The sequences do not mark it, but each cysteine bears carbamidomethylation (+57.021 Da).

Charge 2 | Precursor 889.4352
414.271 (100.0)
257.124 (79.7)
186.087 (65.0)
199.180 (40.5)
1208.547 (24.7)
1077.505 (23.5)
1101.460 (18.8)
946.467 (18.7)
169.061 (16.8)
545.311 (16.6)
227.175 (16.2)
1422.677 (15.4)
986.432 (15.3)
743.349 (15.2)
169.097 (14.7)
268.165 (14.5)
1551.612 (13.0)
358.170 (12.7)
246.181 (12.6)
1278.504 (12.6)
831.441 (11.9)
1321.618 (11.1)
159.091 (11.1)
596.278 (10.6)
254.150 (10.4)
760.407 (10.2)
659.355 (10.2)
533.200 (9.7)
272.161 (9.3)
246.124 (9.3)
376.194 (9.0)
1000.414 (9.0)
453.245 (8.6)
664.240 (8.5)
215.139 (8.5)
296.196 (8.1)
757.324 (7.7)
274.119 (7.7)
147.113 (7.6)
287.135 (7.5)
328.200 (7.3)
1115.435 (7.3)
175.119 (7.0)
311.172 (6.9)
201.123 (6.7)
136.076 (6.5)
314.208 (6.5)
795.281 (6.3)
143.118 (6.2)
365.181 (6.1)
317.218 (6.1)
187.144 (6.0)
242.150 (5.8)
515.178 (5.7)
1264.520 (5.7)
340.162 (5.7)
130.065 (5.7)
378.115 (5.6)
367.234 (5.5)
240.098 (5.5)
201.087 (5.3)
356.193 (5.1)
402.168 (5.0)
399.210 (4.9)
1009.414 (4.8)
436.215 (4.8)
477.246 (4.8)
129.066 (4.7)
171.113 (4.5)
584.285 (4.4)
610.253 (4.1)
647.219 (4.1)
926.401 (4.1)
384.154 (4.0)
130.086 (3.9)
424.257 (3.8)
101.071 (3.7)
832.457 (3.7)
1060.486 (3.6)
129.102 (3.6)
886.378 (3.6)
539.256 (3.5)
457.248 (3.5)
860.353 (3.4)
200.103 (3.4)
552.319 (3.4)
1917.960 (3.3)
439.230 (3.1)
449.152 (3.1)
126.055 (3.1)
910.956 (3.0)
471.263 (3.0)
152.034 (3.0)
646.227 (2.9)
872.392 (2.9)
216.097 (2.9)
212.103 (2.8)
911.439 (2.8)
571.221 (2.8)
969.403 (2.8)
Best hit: GQAVTLMMDATNMPAVK
Est. probability: 0.99
Modified residues: none
Intensity explained: 58%
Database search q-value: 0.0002
Peak assignments: 147.113 [y1] | 246.181 [y2] | 317.218 [y3] | 414.271 [y4] | 545.311 [y5] | 659.355 [y6] | 760.407 [y7] | 831.441 [y8] | 946.467 [y9] | 1077.505 [y10] | 539.256 [y10^2] | 1208.547 [y11] | 1422.677 [y13] | 186.087 [b2] | 257.124 [b3] | 356.193 [b4] | 129.102 [y1-18] | 130.086 [y1-17] | 1060.486 [y10-17] | 169.061 [b2-17] | 240.098 [b3-17] | 439.230 [b5-18] | 552.319 [b6-18] | 328.200 [a4] | 143.118 [internal AV-28] | 169.097 [internal PA] | 171.113 [internal AV] | 187.144 [internal TL-28] | 200.103 [internal QA] | 201.123 [internal VT] | 215.139 [internal TL] | 216.097 [internal TN] | 254.150 [internal AVT-18] | 268.165 [internal PAV] | 272.161 [internal AVT] | 287.135 [internal ATN] | 296.196 [internal VTL-18] | 314.208 [internal VTL] | 378.115 [internal MMD] | 449.152 [internal MMDA] | 101.071 [Imm-Q]

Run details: Proteins were cut into peptides with trypsin. Acquired on Orbitrap Fusion Lumos.